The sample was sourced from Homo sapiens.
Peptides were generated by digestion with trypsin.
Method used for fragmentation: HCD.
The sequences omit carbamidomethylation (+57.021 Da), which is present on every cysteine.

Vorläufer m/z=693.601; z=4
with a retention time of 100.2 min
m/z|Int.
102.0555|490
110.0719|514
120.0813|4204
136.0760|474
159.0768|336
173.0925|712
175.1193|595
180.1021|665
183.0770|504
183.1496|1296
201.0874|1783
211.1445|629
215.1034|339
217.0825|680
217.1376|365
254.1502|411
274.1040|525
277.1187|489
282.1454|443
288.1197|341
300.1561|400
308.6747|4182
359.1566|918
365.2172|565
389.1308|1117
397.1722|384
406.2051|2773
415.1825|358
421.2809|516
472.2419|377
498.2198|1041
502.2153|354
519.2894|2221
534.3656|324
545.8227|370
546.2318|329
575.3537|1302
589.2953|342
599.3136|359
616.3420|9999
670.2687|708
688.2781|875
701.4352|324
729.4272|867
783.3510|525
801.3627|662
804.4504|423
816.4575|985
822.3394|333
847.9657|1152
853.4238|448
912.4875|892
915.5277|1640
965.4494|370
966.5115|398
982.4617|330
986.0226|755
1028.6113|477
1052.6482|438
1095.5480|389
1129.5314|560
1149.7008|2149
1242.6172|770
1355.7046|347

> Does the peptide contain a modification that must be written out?
No, none to report.

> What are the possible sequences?
1. EAVDTGDIFESFSSHPPLILPLGSSR	0.99

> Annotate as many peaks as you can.
175.12 is y1, 406.21 is y4, 519.29 is y5, 616.34 is y6, 308.67 is y6++, 729.43 is y7, 365.22 is y7++, 1052.65 is y10, 1149.70 is y11, 575.35 is y11++, 804.45 is y15++, 847.97 is y16++, 912.49 is y17++, 986.02 is y18++, 201.09 is b2, 300.16 is b3, 415.18 is b4, 688.28 is b7, 801.36 is b8, 965.45 is b18++, 599.31 is y6-NH3, 183.08 is b2-H2O, 282.15 is b3-H2O, 397.17 is b4-H2O, 498.22 is b5-H2O, 670.27 is b7-H2O, 783.35 is b8-H2O, 102.06 is a1, 173.09 is a2, 159.08 is int TG, 183.15 is int PL-CO, 211.14 is int PL, 215.10 is int VD, 217.08 is int DT, 274.10 is int DTG, 277.12 is int FE, 389.13 is int DTGD, 421.28 is int PPLI, 534.37 is int PPLIL, 110.07 is imm. H, 120.08 is imm. F

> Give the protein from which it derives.
Ras-interacting protein 1 (RASIP1, Q5U651), residues 893 to 918.

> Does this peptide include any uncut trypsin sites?
No missed cleavages.

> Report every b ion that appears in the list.
b2, b3, b4, b7, b8 and b18.